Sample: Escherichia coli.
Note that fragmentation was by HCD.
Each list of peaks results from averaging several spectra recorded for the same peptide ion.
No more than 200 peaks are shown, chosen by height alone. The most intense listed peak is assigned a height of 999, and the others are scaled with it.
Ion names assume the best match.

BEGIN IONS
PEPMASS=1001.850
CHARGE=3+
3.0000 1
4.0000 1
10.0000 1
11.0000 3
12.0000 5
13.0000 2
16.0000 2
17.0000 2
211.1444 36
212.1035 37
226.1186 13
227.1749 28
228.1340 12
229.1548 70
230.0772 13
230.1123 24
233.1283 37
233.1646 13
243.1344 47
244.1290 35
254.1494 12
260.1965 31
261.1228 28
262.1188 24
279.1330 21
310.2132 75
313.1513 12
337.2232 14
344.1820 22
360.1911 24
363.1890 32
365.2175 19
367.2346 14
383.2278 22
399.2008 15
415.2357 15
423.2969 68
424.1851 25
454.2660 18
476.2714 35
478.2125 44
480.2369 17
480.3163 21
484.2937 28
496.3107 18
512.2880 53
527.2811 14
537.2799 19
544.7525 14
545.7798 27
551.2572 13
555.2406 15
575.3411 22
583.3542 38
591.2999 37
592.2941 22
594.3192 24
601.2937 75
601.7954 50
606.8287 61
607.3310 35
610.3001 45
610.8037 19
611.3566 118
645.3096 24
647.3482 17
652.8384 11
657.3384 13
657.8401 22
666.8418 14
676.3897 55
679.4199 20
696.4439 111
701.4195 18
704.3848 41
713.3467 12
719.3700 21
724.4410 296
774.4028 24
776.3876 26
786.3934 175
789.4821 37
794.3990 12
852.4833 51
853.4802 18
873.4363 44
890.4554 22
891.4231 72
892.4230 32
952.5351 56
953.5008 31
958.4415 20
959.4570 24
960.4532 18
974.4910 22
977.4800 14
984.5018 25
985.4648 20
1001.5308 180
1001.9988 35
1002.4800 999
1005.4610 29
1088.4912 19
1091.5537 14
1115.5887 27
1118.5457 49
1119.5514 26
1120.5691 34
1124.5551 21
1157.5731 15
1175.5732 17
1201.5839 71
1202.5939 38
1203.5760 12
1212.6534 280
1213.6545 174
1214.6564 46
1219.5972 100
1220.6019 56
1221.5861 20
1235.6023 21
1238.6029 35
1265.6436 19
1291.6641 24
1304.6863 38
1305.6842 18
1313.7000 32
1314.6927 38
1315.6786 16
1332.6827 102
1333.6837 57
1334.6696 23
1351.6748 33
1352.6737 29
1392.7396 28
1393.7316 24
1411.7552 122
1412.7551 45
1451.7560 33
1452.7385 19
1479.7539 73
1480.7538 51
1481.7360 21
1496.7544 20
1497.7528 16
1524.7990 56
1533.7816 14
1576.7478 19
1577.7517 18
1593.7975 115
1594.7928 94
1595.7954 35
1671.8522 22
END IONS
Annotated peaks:
mz,ion
228.1340,int(GGL)
230.0772,int(N[+0.9840]GG)
243.1344,b2
260.1965,y2
313.1513,int(NPT)
424.1851,int(PYY)
476.2714,y4
551.2572,b10-NH3^2+
575.3411,y5
601.2937,b11-H2O^2+
601.7954,b11-H2O^2+ isotope
606.8287,y10^2+
607.3310,y10^2+ isotope
610.3001,b11^2+
610.8037,b11^2+ isotope
647.3482,b5
657.8401,b12-H2O^2+
666.8418,b12^2+
676.3897,y6
776.3876,b6
789.4821,y7
891.4231,b7
892.4230,b7 isotope
952.5351,y8
977.4800,a9
1005.4610,b9
1115.5887,y9
1118.5457,b10
1119.5514,b10 isotope
1120.5691,b10 2nd isotope
1201.5839,b11-H2O
1202.5939,b11-H2O isotope
1212.6534,y10
1213.6545,y10 isotope
1214.6564,y10 2nd isotope
1219.5972,b11
1220.6019,b11 isotope
1221.5861,b11 2nd isotope
1304.6863,a12
1305.6842,a12 isotope
1313.7000,y11
1314.6927,y11 isotope
1315.6786,y11 2nd isotope
1332.6827,b12
1333.6837,b12 isotope
1334.6696,b12 2nd isotope
1392.7396,y12-H2O
1393.7316,y12-H2O isotope
1451.7560,a13
1452.7385,a13 isotope
1479.7539,b13
1480.7538,b13 isotope
1481.7360,b13 2nd isotope
1524.7990,y13
1576.7478,b14-NH3
1577.7517,b14-NH3 isotope
1593.7975,b14
1594.7928,b14 isotope
1595.7954,b14 2nd isotope
1671.8522,y14
Candidate peptides:
- LEFTREN[+0.9840]GGLTLFNPTPYYLTVTDLK | 0.99
Explained intensity: 40% | Bonds covered: 19 of 25 | Stretches of unproven order: L1-E2, F3-R5, T23-D24, L25-K26